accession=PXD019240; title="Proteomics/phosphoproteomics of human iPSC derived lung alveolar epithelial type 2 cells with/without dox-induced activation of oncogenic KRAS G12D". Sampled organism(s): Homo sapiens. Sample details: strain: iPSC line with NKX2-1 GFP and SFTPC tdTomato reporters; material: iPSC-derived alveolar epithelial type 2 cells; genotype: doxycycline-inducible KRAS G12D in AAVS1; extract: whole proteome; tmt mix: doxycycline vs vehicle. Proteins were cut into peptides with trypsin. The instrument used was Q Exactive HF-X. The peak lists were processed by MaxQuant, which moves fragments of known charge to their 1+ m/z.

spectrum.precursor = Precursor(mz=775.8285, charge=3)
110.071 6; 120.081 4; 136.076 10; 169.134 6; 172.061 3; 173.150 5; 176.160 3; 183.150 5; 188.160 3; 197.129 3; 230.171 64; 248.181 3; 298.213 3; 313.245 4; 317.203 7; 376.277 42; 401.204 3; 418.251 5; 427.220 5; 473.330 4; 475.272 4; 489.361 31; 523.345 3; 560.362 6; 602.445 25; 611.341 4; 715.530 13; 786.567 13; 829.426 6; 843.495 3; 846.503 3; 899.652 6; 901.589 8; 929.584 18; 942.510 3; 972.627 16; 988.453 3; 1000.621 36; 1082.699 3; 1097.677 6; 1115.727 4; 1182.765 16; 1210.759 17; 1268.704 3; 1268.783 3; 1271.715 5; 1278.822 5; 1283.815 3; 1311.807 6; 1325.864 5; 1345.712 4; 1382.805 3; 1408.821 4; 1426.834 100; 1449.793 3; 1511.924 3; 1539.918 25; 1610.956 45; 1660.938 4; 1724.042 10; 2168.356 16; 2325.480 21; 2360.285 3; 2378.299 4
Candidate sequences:
1) [+229.1629]-STGPK[+229.1629]APITDIAIIIK[+229.1629]: 99%
Monoisotopic mass: 2324.4652 Da
Precursor mass error: -0.6 ppm
Cleavages seen: 14 of 15
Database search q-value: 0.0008
Source protein: DENN domain-containing protein 4C (DENND4C, Q5VZ89)
Position in protein: 36-51
Order taken from the database: P4-K5
Peaks accounted for:
110.071 6 = ?; 120.081 4 = ?; 136.076 10 = ?; 169.134 6 = ?; 172.061 3 = ?; 173.150 5 = ?; 176.160 3 = ?; 183.150 5 = ?; 188.160 3 = ?; 197.129 3 = ?; 230.171 64 = whole tag; 248.181 3 = ?; 298.213 3 = int IAI; 313.245 4 = ?; 317.203 7 = b1; 376.277 42 = y1; 401.204 3 = int TDIA; 418.251 5 = b2; 427.220 5 = int PITD; 473.330 4 = ?; 475.272 4 = b3; 489.361 31 = y2; 523.345 3 = ?; 560.362 6 = ?; 602.445 25 = y3; 611.341 4 = int PITDIA; 715.530 13 = y4; 786.567 13 = y5; 829.426 6 = ?; 843.495 3 = ?; 846.503 3 = ?; 899.652 6 = y6; 901.589 8 = a5; 929.584 18 = b5; 942.510 3 = ?; 972.627 16 = a6; 988.453 3 = ?; 1000.621 36 = b6; 1082.699 3 = ?; 1097.677 6 = b7; 1115.727 4 = y8; 1182.765 16 = a8; 1210.759 17 = b8; 1268.704 3 = ?; 1268.783 3 = ?; 1271.715 5 = ?; 1278.822 5 = ?; 1283.815 3 = a9; 1311.807 6 = b9; 1325.864 5 = y10; 1345.712 4 = ?; 1382.805 3 = ?; 1408.821 4 = b10-H2O; 1426.834 100 = b10; 1449.793 3 = ?; 1511.924 3 = a11; 1539.918 25 = b11; 1610.956 45 = b12; 1660.938 4 = ?; 1724.042 10 = b13; 2168.356 16 = ?; 2325.480 21 = prec; 2360.285 3 = ?; 2378.299 4 = ?